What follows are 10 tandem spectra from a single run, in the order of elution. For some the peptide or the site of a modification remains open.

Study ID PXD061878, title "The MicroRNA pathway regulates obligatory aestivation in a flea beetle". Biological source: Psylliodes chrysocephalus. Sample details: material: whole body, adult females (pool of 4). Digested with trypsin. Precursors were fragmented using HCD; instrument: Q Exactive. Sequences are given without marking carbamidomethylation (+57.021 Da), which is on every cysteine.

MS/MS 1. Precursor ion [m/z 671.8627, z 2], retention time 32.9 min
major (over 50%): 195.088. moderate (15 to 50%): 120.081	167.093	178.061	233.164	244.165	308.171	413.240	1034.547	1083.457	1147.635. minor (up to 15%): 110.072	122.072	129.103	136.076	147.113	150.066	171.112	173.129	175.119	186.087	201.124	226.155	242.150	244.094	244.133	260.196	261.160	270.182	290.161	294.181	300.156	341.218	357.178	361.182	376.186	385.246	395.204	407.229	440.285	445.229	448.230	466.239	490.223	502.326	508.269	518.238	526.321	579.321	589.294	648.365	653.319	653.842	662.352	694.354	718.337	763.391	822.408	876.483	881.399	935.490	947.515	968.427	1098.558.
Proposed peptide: GHLSAIDQLYPK as its M+1 isotope (99%)
Elemental formula: C61H96N16O18 | Calculated monoisotopic mass: 1340.7089 Da | Matched intensity: 64% | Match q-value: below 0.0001 | Measured neutral mass: 1341.711 Da (M+1 peak)
Ions assigned: 110.072 [immonium H] | 129.103 [y1-H2O] | 136.076 [immonium Y] | 147.113 [y1] | 167.093 [a2] | 173.129 [internal LS-CO] | 195.088 [b2] | 201.124 [internal LS] | 226.155 [y2-H2O] | 242.150 [internal QL] | 244.094 [internal DQ] | 244.165 [y2] | 290.161 [b6 2+] | 300.156 [internal AID] | 308.171 [b3] | 357.178 [internal IDQ] | 385.246 [internal LSAI] | 395.204 [b4] | 407.229 [y3] | 448.230 [b5-H2O] | 466.239 [b5] | 579.321 [b6] | 589.294 [b11-H2O 2+] | 648.365 [y5] | 662.352 [precursor-H2O 2+] | 694.354 [b7] | 763.391 [y6] | 822.408 [b8] | 876.483 [y7] | 935.490 [b9] | 947.515 [y8] | 1034.547 [y9] | 1098.558 [b10] | 1147.635 [y10]

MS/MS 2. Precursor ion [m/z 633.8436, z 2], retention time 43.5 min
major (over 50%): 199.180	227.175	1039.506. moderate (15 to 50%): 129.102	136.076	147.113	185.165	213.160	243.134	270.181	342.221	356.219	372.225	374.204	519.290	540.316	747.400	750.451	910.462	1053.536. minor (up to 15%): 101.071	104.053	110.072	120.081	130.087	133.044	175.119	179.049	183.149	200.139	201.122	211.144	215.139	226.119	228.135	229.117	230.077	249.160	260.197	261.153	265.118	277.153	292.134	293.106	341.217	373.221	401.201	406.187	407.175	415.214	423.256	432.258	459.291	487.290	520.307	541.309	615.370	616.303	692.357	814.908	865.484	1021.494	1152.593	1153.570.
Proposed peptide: ILEYLDSGTVR as its M+1 isotope (99%)
Elemental formula: C56H92N14O19 | Calculated monoisotopic mass: 1264.6663 Da | Matched intensity: 50% | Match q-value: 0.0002 | Measured neutral mass: 1265.673 Da (M+1 peak)
Ions assigned: 136.076 [immonium Y] | 175.119 [y1] | 199.180 [a2] | 201.122 [internal TV] | 215.139 [internal LE-CO] | 227.175 [b2] | 229.117 [internal LD] | 243.134 [internal LE] | 356.219 [b3] | 374.204 [y7 2+] | 432.258 [y4] | 519.290 [b4] | 616.303 [y6-H2O] | 747.400 [b6] | 910.462 [y8] | 1021.494 [y9-H2O] | 1039.506 [y9] | 1152.593 [y10]

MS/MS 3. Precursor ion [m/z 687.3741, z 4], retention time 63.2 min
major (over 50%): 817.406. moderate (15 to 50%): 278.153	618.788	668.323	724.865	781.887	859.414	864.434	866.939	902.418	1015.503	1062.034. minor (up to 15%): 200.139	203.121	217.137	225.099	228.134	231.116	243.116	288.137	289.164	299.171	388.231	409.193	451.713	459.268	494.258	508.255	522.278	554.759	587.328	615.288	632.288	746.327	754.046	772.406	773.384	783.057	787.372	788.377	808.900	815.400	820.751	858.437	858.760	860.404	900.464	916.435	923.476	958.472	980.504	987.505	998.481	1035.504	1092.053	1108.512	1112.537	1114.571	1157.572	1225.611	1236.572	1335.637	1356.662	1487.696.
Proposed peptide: VMDPFTIKPIDKFSIIQNAQAVGGR as its M+1 isotope (90%)
Elemental formula: C124H201N33O35S | Calculated monoisotopic mass: 2744.4684 Da | Matched intensity: 7% | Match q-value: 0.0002 | Measured neutral mass: 2745.467 Da (M+1 peak)
Ions assigned: 203.121 [a2] | 231.116 [b2] | 289.164 [y3] | 388.231 [y4] | 459.268 [y5] | 587.328 [y6] | 772.406 [y8] | 900.464 [y9]

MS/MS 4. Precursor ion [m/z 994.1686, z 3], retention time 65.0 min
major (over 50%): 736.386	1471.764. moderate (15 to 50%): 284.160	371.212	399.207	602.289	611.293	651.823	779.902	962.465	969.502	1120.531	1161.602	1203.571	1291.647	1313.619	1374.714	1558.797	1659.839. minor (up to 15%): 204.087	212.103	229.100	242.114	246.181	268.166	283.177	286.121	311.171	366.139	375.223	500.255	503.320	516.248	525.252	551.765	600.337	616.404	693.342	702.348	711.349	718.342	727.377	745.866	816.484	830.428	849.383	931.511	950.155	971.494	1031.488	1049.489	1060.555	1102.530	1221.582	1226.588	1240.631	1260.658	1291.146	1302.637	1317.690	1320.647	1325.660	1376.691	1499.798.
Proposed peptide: MPGITSFDLSATVTSPGGVTEDAEIKEVK as its M+1 isotope (75%) or PMGITSFDLSATVTSPGGVTEDAEIKEVK as its M+1 isotope (25%)
The peaks leave doubt about the order of one residue pair.
Measured neutral mass: 2979.484 Da (M+1 peak)
Ions assigned, taking the likeliest candidate: 212.103 [internal PGG] | 229.100 [b2] | 242.114 [internal SPG] | 246.181 [y2] | 268.166 [internal PGI] | 286.121 [b3] | 311.171 [internal PGGV] | 371.212 [a4] | 375.223 [y3] | 399.207 [b4] | 500.255 [b5] | 503.320 [y4] | 616.404 [y5] | 727.377 [y14-H2O 2+] | 736.386 [y14 2+] | 779.902 [y15 2+] | 816.484 [y7] | 830.428 [y16 2+] | 849.383 [b8] | 931.511 [y8] | 950.155 [y28 3+] | 962.465 [b9] | 1031.488 [b10-H2O] | 1049.489 [b10] | 1060.555 [y9] | 1102.530 [b11-H2O] | 1120.531 [b11] | 1161.602 [y10] | 1203.571 [b12-H2O] | 1221.582 [b12] | 1240.631 [y24 2+] | 1260.658 [y11] | 1291.146 [y25 2+] | 1291.647 [y25 2+ isotope] | 1302.637 [b13-H2O] | 1317.690 [y12] | 1320.647 [b13] | 1374.714 [y13] | 1471.764 [y14] | 1558.797 [y15] | 1659.839 [y16]

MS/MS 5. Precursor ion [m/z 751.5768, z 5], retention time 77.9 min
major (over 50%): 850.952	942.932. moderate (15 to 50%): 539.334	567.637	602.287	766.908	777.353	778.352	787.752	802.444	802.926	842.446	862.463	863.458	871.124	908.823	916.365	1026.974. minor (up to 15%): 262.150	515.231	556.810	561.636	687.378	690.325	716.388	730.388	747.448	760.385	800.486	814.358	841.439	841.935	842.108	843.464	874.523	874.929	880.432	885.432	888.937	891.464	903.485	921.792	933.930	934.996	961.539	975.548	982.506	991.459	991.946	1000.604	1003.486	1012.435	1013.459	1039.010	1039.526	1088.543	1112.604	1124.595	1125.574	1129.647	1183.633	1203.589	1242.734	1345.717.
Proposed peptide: QDDINSENILSYIGNLHELHAICFLLKPNESR as its M+1 isotope (40%) or QDDINSENILSYIGN(+0.98)LHELHAICFLLKPNESR (25%) or QDDIN(+0.98)SENILSYIGNLHELHAICFLLKPNESR (10%) or QDDINSEN(+0.98)ILSYIGNLHELHAICFLLKPNESR (10%)
A deamidated peptide is hard to tell from a heavier isotope of the unmodified one.
Measured neutral mass: 3752.848 Da (M+1 peak)
Ions assigned, taking the likeliest candidate: 262.150 [y2] | 602.287 [y5] | 730.388 [y6] | 787.752 [y20 3+] | 842.108 [y21 3+] | 842.446 [y21 3+ isotope] | 843.464 [y7] | 871.124 [y22 3+] | 908.823 [y23 3+] | 916.365 [b8] | 982.506 [y16 2+] | 1012.435 [b9-NH3] | 1124.595 [y19 2+]

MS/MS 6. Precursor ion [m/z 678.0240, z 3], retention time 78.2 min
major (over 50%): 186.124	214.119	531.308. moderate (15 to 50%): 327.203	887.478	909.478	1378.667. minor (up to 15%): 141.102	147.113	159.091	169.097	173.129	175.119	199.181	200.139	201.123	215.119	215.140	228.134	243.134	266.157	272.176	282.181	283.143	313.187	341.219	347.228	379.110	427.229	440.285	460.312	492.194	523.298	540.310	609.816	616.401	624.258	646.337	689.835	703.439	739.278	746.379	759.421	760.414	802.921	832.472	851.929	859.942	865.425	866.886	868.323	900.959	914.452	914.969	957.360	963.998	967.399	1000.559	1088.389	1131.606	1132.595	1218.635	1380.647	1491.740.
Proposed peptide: NVVNLLCSMLQIDPMKR as its M+1 isotope (99%)
Elemental formula: C86H151N25O25S3 | Calculated monoisotopic mass: 2030.0475 Da | Matched intensity: 76% | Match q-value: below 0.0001 | Measured neutral mass: 2031.050 Da (M+1 peak)
Ions assigned: 175.119 [y1] | 186.124 [a2] | 200.139 [internal NL-CO] | 214.119 [b2] | 228.134 [internal NL] | 266.157 [y4 2+] | 313.187 [b3] | 327.203 [internal VNL] | 341.219 [internal NLL] | 379.110 [internal CSM] | 427.229 [b4] | 440.285 [internal VNLL] | 492.194 [internal LCSM] | 531.308 [y4] | 540.310 [b5] | 609.816 [y10 2+] | 646.337 [y5] | 689.835 [y11 2+] | 746.379 [y12 2+] | 759.421 [y6] | 802.921 [y13 2+] | 859.942 [y14 2+] | 887.478 [y7] | 900.959 [y15-NH3 2+] | 909.478 [y15 2+] | 1000.559 [y8] | 1131.606 [y9] | 1218.635 [y10] | 1378.667 [y11] | 1491.740 [y12]

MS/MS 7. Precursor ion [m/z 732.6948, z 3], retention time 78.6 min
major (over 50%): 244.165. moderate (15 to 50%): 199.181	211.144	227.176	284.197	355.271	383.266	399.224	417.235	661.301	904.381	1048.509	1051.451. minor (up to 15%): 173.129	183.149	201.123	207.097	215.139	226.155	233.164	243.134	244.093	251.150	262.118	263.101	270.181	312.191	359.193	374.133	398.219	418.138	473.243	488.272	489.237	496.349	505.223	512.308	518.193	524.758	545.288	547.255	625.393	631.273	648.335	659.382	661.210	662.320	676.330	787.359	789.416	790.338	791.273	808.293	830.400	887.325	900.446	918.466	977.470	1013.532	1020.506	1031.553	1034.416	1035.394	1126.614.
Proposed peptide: IIGVIEFDGSIFNENGMDPK as its M+1 isotope (99%)
Elemental formula: C98H151N23O32S | Calculated monoisotopic mass: 2194.0616 Da | Matched intensity: 63% | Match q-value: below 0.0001 | Measured neutral mass: 2195.063 Da (M+1 peak)
Ions assigned: 173.129 [internal SI-CO] | 199.181 [a2] | 201.123 [internal SI] | 215.139 [internal IE-CO] | 226.155 [y2-H2O] | 227.176 [b2] | 243.134 [internal IE] | 244.093 [internal NE] | 244.165 [y2] | 262.118 [internal FN] | 263.101 [internal FD] | 270.181 [internal IGV] | 284.197 [b3] | 355.271 [a4] | 359.193 [y3] | 383.266 [b4] | 399.224 [internal GVIE] | 418.138 [internal NGMD] | 496.349 [b5] | 547.255 [y5] | 625.393 [b6] | 661.301 [y6] | 790.338 [y7] | 904.381 [y8] | 1013.532 [b10-H2O] | 1034.416 [y9-NH3] | 1051.451 [y9] | 1126.614 [b11-H2O]

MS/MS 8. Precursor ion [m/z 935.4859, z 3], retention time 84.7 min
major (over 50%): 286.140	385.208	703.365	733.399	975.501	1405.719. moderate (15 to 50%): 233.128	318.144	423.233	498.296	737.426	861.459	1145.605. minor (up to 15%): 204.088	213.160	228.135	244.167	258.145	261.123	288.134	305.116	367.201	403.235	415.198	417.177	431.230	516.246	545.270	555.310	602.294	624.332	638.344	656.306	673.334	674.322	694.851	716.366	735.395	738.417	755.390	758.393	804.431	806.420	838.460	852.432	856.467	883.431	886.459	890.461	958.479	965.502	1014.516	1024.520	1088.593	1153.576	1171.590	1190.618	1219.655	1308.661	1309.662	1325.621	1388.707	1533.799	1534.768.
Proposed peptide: DGIVIGTVTWEVQPYGINGAPNVFTR as its M+1 isotope (98%)
Elemental formula: C128H195N33O38 | Calculated monoisotopic mass: 2802.4341 Da | Matched intensity: 84% | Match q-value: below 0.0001 | Measured neutral mass: 2803.436 Da (M+1 peak)
Ions assigned: 213.160 [internal IV] | 228.135 [internal VQ] | 233.128 [internal PY-CO] | 258.145 [a3] | 261.123 [internal PY] | 286.140 [b3] | 288.134 [internal TW] | 318.144 [internal PYG] | 367.201 [y6 2+] | 385.208 [b4] | 415.198 [internal WEV] | 417.177 [internal TWE] | 423.233 [y3] | 431.230 [y8 2+] | 498.296 [b5] | 516.246 [internal VTWE] | 545.270 [internal PYGIN] | 555.310 [b6] | 602.294 [internal PYGING] | 638.344 [b7-H2O] | 694.851 [y13-NH3 2+] | 703.365 [y13 2+] | 716.366 [y6-NH3] | 733.399 [y6] | 737.426 [b8-H2O] | 758.393 [y14-H2O 2+] | 804.431 [y7] | 838.460 [b9-H2O] | 856.467 [b9] | 861.459 [y8] | 958.479 [y9-NH3] | 965.502 [y17-H2O 2+] | 975.501 [y9] | 1088.593 [y10] | 1145.605 [y11] | 1153.576 [y21 2+] | 1171.590 [b11] | 1308.661 [y12] | 1309.662 [y12 isotope] | 1388.707 [y13-NH3] | 1405.719 [y13] | 1533.799 [y14]

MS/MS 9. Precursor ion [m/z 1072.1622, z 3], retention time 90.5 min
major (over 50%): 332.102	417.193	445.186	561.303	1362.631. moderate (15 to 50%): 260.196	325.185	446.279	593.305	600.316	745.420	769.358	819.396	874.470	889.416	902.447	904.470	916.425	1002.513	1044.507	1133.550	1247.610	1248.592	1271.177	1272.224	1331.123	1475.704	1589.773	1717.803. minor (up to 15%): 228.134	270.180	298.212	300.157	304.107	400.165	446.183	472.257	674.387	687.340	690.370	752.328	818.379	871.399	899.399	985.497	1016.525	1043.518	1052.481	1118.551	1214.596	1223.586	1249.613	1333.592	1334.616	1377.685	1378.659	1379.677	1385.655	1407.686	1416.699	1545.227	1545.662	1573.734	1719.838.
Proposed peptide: GCNIPNIFQSMAYGANLDNMQEALDWLK as its M+1 isotope (95%)
Elemental formula: C140H213N37O44S3 | Calculated monoisotopic mass: 3212.4729 Da | Matched intensity: 66% | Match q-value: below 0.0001 | Measured neutral mass: 3213.465 Da (M+1 peak)
Ions assigned: 228.134 [internal NI] | 260.196 [y2] | 300.157 [internal ALD] | 304.107 [a3] | 325.185 [internal NIP] | 332.102 [b3] | 417.193 [a4] | 445.186 [b4] | 446.279 [y3] | 472.257 [internal PNIF] | 561.303 [y4] | 600.316 [internal PNIFQ] | 674.387 [y5] | 687.340 [internal PNIFQS] | 745.420 [y6] | 752.328 [b7-NH3] | 769.358 [b7] | 874.470 [y7] | 899.399 [b8-NH3] | 916.425 [b8] | 985.497 [y8-NH3] | 1002.513 [y8] | 1044.507 [b9] | 1133.550 [y9] | 1247.610 [y10] | 1333.592 [b12] | 1362.631 [y11] | 1475.704 [y12] | 1589.773 [y13] | 1717.803 [y15]

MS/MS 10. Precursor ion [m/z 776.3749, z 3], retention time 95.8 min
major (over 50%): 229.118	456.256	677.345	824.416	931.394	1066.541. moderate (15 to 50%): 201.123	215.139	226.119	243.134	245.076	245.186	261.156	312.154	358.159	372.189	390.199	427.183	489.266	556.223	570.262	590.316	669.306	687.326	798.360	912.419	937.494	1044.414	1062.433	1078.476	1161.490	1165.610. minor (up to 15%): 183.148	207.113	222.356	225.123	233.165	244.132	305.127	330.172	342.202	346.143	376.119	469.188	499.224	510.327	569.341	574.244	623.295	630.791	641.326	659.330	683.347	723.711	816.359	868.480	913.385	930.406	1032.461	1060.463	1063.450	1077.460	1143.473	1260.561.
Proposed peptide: ESLDELEDMVVELFSTVENK as its M+1 isotope (98%)
Elemental formula: C100H160N22O39S | Calculated monoisotopic mass: 2325.0934 Da | Matched intensity: 77% | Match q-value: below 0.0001 | Measured neutral mass: 2326.103 Da (M+1 peak)
Ions assigned: 201.123 [internal SL] | 215.139 [internal EL-CO] | 225.123 [internal EL-H2O] | 229.118 [internal LD] | 243.134 [internal EL] | 244.132 [y2-NH3] | 245.076 [internal DE] | 261.156 [y2] | 312.154 [b3-H2O] | 330.172 [b3] | 342.202 [internal VEL] | 346.143 [internal DMV] | 358.159 [internal LDE] | 372.189 [y3-H2O] | 376.119 [internal EDM] | 390.199 [y3] | 427.183 [b4-H2O] | 489.266 [y4] | 556.223 [b5-H2O] | 574.244 [b5] | 590.316 [y5] | 659.330 [y6-H2O] | 669.306 [b6-H2O] | 677.345 [y6] | 687.326 [b6] | 798.360 [b7-H2O] | 816.359 [b7] | 824.416 [y7] | 913.385 [b8-H2O] | 931.394 [b8] | 937.494 [y8] | 1044.414 [b9-H2O] | 1062.433 [b9] | 1066.541 [y9] | 1143.473 [b10-H2O] | 1161.490 [b10] | 1165.610 [y10] | 1260.561 [b11]